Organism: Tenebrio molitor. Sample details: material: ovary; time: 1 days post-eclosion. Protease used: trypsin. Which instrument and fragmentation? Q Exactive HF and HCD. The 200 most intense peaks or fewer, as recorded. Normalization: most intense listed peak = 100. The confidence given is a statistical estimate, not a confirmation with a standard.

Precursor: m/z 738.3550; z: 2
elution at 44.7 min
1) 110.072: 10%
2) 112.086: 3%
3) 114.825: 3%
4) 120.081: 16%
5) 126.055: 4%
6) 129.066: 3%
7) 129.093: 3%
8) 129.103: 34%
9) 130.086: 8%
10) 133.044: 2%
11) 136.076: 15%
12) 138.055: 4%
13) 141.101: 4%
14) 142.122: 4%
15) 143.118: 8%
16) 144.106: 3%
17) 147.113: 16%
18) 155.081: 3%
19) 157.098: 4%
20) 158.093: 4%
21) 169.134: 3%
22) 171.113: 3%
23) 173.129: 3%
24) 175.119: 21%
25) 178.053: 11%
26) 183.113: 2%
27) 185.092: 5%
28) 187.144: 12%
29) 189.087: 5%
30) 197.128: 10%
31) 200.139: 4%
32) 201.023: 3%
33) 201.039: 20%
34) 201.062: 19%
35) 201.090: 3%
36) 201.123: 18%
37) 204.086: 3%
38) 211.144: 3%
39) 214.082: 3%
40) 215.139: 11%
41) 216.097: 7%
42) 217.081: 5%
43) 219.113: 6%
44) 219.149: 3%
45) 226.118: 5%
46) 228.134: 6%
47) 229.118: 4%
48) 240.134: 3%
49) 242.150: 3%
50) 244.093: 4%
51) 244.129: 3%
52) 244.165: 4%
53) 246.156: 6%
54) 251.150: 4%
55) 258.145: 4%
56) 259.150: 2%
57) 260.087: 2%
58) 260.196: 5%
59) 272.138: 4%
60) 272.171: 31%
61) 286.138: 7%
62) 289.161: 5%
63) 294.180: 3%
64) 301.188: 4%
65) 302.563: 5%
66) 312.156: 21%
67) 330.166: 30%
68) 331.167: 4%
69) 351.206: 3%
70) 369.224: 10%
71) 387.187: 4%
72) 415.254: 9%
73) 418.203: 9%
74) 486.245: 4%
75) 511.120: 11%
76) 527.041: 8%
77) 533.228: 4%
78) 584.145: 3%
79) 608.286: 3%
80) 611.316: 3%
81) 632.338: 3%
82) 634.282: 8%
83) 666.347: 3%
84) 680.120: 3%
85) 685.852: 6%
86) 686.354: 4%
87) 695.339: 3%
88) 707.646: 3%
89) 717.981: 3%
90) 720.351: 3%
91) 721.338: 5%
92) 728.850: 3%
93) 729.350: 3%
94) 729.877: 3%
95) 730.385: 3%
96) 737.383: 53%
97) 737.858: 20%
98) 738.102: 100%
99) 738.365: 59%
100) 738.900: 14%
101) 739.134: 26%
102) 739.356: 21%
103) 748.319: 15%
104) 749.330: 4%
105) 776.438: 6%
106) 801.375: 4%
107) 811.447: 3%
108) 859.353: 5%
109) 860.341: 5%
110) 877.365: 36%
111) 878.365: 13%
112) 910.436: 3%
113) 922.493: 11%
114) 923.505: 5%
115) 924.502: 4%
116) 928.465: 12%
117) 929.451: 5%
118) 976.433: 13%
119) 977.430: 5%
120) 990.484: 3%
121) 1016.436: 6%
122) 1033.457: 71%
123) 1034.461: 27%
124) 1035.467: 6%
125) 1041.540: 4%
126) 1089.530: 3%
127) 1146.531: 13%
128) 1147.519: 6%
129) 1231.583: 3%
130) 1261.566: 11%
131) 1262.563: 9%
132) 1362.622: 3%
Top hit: LTDIGVENTDENR - confident, 99%
PTMs: none; Calculated mass: 1474.6900 Da; Matched intensity: 32%; Backbone bonds with an ion: 12 of 12; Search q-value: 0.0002; Organism: Tenebrio molitor; Residues whose order the peaks leave open: none
Peak assignments: y1 175.12 | y2 289.16 | y3 418.20 | y4 533.23 | y5 634.28 | y6 748.32 | y7 877.37 | y8 976.43 | y9 1033.46 | y10 1146.53 | y11 1261.57 | y12 1362.62 | b2 215.14 | b3 330.17 | y1-NH3 158.09 | y2-NH3 272.14 | y7-H2O 859.35 | y7-NH3 860.34 | y9-NH3 1016.44 | b2-H2O 197.13 | b3-H2O 312.16 | a2 187.14 | prec-H2O 2+ 729.35 | internal DIG 286.14 | internal TDIG 387.19 | imm(R-NH3) 112.09 | b3 isotope 331.17 | y7 isotope 878.37 | y8 isotope 977.43 | y9 isotope 1034.46 | y9 2nd isotope 1035.47 | y11 isotope 1262.56